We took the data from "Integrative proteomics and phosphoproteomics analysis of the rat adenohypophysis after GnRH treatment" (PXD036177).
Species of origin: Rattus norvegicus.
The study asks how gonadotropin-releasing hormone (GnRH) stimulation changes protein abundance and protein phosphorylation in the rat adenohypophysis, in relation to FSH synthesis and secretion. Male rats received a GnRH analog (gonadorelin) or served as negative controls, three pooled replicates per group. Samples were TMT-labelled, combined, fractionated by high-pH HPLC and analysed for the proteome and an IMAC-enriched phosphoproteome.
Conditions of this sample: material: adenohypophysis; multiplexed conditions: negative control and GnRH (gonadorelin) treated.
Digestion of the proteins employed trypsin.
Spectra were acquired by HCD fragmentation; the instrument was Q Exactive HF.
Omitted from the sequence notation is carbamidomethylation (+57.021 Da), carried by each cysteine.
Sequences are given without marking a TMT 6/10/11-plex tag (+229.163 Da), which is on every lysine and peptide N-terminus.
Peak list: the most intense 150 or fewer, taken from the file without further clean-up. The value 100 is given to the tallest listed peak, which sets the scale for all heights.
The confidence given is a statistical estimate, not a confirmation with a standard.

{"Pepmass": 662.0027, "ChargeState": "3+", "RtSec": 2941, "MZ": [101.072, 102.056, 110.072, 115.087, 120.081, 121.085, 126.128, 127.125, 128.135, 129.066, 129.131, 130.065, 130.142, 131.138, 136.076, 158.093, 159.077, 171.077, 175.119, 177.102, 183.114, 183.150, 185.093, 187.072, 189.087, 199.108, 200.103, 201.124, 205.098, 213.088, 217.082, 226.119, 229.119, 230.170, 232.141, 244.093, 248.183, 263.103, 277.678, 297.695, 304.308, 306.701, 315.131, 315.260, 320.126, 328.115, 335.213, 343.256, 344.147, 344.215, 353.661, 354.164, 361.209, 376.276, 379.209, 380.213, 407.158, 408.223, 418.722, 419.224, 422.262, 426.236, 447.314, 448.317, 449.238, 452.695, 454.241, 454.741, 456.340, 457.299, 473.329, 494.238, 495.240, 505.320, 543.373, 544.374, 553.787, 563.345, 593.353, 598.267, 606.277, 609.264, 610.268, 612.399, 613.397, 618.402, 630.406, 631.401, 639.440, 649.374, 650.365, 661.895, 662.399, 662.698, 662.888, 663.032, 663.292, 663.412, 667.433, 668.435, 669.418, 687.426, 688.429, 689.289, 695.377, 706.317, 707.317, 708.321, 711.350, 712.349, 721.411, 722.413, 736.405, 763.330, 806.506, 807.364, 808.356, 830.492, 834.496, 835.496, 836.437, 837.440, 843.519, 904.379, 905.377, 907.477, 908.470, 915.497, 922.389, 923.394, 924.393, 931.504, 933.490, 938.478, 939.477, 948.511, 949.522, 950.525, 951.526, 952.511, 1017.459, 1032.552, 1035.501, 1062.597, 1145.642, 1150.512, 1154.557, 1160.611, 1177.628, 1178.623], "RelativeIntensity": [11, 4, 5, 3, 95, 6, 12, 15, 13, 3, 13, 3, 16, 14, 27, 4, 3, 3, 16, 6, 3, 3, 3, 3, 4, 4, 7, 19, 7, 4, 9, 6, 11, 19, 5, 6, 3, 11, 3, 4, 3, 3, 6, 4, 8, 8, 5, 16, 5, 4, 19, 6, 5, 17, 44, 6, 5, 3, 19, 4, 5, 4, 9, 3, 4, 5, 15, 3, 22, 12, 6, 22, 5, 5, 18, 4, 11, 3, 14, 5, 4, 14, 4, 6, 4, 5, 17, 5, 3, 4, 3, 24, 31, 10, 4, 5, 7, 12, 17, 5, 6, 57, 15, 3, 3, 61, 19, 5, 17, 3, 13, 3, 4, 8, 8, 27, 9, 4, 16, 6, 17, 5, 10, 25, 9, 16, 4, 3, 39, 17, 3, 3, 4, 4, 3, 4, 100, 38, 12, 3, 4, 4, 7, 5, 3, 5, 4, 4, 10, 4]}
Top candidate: LLSSGFDIDTPDDFGR
Probability: 99%
Modified residues: only the fixed ones; Formula: C85[13C]4H135N20[15N]O30; Error: +3.7 ppm; Backbone bonds with an ion: 15 of 15; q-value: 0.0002; Taxon: Rattus norvegicus; Residues the ladder does not order: none
Fragment annotation: 120.08 -> immonium F | 121.09 -> immonium F isotope | 126.13 -> reporter ion | 127.13 -> reporter ion | 128.14 -> reporter ion | 129.13 -> reporter ion | 130.14 -> reporter ion | 131.14 -> reporter ion | 158.09 -> y1-NH3 | 175.12 -> y1 | 177.10 -> internal-GF-CO | 183.11 -> internal-LS-H2O | 185.09 -> internal-PD-CO | 189.09 -> internal-DT-CO | 199.11 -> internal-TP | 201.12 -> internal-LS | 205.10 -> internal-GF | 213.09 -> internal-PD | 217.08 -> internal-DT | 229.12 -> internal-DI | 230.17 -> whole tag | 232.14 -> y2 | 263.10 -> internal-FD | 315.26 -> a1 | 320.13 -> internal-GFD | 328.12 -> internal-PDD | 343.26 -> b1 | 344.15 -> internal-DID | 353.66 -> y6++ | 354.16 -> y6++ isotope | 379.21 -> y3 | 380.21 -> y3 isotope | 407.16 -> internal-SGFD | 452.70 -> y8-H2O++ | 456.34 -> b2 | 494.24 -> y4 | 495.24 -> y4 isotope | 543.37 -> b3 | 544.37 -> b3 isotope | 609.26 -> y5 | 610.27 -> y5 isotope | 612.40 -> b4-H2O | 613.40 -> b4-H2O isotope | 630.41 -> b4 | 669.42 -> b5-H2O | 687.43 -> b5 | 688.43 -> b5 isotope | 689.29 -> y6-NH3 | 706.32 -> y6 | 707.32 -> y6 isotope | 708.32 -> y6 2nd isotope | 807.36 -> y7 | 834.50 -> b6 | 835.50 -> b6 isotope | 904.38 -> y8-H2O | 905.38 -> y8-H2O isotope | 922.39 -> y8 | 923.39 -> y8 isotope | 924.39 -> y8 2nd isotope | 931.50 -> b7-H2O | 949.52 -> b7 | 950.53 -> b7 isotope | 951.53 -> b7 2nd isotope | 1017.46 -> y9-H2O | 1062.60 -> b8 | 1150.51 -> y10 | 1177.63 -> b9 | 1178.62 -> b9 isotope